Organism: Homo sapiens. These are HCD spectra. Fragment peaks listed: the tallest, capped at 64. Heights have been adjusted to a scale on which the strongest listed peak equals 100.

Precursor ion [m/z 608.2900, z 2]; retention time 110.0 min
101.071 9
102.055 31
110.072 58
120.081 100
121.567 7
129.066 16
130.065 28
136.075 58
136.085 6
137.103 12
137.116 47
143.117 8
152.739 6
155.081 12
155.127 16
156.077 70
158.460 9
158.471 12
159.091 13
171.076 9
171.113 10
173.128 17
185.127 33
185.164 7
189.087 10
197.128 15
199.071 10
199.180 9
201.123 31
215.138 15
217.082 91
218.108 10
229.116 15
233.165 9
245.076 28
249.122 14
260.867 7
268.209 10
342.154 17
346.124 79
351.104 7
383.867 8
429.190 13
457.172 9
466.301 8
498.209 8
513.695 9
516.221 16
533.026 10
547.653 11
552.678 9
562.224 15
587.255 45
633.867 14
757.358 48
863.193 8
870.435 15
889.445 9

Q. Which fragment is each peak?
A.
- y(1) +H, 156.077
- y(2) +W, 342.154
- y(3) +S, 429.190
- y(5) +AS, 587.255
- y(7) +GL, 757.358
- y(8) +L, 870.435
- b(2) +TD, 217.082
- b(3) +E, 346.124
- y(4)-H2O, 498.209
- b(2)-H2O, 199.071
- a(2), 189.087
- internal LG-CO, 143.117
- internal LG, 171.113
- internal LA, 185.127
- internal DE, 245.076
- imm(E), 102.055
- imm(H), 110.072
- imm(W), 159.091

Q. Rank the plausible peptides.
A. TDELGLASSWH
Confidence in the match: 99%

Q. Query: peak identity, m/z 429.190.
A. The signal at m/z 429.190 corresponds to y(3), namely the last 3 residues (SWH), charge 1+.

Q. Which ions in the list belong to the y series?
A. y1, y2, y3, y5, y7 and y8.

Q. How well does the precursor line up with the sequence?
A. Theory gives m/z 608.2857; the error is then +7.1 ppm.

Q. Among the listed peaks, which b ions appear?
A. b2 and b3.